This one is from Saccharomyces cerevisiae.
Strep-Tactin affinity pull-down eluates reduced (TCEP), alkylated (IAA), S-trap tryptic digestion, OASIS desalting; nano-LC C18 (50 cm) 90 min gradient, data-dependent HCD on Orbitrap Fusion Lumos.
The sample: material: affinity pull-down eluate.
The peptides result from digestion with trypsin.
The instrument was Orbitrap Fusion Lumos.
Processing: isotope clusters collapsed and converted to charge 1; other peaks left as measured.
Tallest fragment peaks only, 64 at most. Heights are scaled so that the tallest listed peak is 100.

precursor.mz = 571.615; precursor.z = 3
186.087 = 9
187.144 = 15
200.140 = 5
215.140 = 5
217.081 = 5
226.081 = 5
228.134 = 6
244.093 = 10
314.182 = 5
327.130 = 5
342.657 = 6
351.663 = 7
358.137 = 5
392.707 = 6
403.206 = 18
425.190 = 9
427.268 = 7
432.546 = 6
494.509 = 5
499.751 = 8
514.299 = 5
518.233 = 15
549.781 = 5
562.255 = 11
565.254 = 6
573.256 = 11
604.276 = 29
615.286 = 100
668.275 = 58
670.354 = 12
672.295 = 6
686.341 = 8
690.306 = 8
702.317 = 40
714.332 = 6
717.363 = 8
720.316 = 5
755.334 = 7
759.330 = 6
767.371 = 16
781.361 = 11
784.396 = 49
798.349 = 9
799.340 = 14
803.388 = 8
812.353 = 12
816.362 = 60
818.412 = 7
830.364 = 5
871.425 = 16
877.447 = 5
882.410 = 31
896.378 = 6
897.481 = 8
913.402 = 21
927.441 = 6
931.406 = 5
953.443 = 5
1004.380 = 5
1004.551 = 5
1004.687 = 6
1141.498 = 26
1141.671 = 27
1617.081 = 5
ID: KANLDQNLNSPDNNR
P(correct): 99%
Also possible: -
PTMs: none
Intensity explained: 48%
Protein: Resistance to glucose repression protein 1 (REG1, Q00816)
Observed mass: 1711.823 Da
Interpreted peaks: 186.087: internal-AN, 200.140: b_2, 228.134: internal-NL, 244.093: internal-DQ, 314.182: b_3, 327.130: internal-PDN, 342.657: y_6-18^2+, 351.663: y_6^2+, 358.137: internal-DQN, 403.206: y_3, 427.268: b_4, 518.233: y_4, 549.781: b_10^2+, 615.286: y_5, 670.354: b_6, 702.317: y_6, 767.371: b_7-17, 784.396: b_7, 798.349: y_7-18, 799.340: y_7-17, 816.362: y_7, 897.481: b_8